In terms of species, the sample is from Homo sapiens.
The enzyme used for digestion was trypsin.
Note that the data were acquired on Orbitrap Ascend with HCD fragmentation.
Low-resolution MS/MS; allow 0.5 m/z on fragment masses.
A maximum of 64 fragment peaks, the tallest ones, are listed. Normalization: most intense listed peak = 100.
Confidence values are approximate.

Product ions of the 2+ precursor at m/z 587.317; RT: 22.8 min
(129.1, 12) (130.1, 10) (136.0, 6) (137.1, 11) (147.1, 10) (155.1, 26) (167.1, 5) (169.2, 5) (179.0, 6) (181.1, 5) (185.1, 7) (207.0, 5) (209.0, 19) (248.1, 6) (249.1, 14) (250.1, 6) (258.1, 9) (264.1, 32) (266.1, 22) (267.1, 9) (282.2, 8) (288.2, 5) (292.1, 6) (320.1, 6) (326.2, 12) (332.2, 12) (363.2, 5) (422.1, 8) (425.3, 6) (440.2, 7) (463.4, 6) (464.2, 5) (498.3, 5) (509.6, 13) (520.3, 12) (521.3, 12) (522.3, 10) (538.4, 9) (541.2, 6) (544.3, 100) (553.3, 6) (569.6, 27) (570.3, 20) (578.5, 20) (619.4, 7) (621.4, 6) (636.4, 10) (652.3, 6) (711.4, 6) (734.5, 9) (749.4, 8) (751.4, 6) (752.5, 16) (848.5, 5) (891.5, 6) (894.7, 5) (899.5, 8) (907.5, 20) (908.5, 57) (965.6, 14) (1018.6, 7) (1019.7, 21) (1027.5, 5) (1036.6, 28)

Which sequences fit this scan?
HAAC(+57.02)PVLVGNK(+8.01)
Confidence in the match: very high, 99%

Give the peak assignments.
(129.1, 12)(unknown) (130.1, 10)(unknown) (136.0, 6)(unknown) (137.1, 11)(y1-H2O) (147.1, 10)(unknown) (155.1, 26)(y1) (167.1, 5)(unknown) (169.2, 5)(unknown) (179.0, 6)(unknown) (181.1, 5)(a2) (185.1, 7)(unknown) (207.0, 5)(unknown) (209.0, 19)(b2) (248.1, 6)(unknown) (249.1, 14)(unknown) (250.1, 6)(unknown) (258.1, 9)(unknown) (264.1, 32)(unknown) (266.1, 22)(unknown) (267.1, 9)(unknown) (282.2, 8)(unknown) (288.2, 5)(unknown) (292.1, 6)(unknown) (320.1, 6)(unknown) (326.2, 12)(y3) (332.2, 12)(unknown) (363.2, 5)(unknown) (422.1, 8)(b4-H2O) (425.3, 6)(y4) (440.2, 7)(b4) (463.4, 6)(unknown) (464.2, 5)(unknown) (498.3, 5)(unknown) (509.6, 13)(unknown) (520.3, 12)(unknown) (521.3, 12)(unknown) (522.3, 10)(unknown) (538.4, 9)(y5) (541.2, 6)(unknown) (544.3, 100)(unknown) (553.3, 6)(unknown) (569.6, 27)(unknown) (570.3, 20)(unknown) (578.5, 20)(parent-H2O(2+)) (619.4, 7)(unknown) (621.4, 6)(unknown) (636.4, 10)(b6) (652.3, 6)(unknown) (711.4, 6)(unknown) (734.5, 9)(y7) (749.4, 8)(b7) (751.4, 6)(unknown) (752.5, 16)(unknown) (848.5, 5)(b8) (891.5, 6)(unknown) (894.7, 5)(y8) (899.5, 8)(unknown) (907.5, 20)(unknown) (908.5, 57)(unknown) (965.6, 14)(y9) (1018.6, 7)(y10-H2O) (1019.7, 21)(b10 or y10-NH3) (1027.5, 5)(unknown) (1036.6, 28)(y10)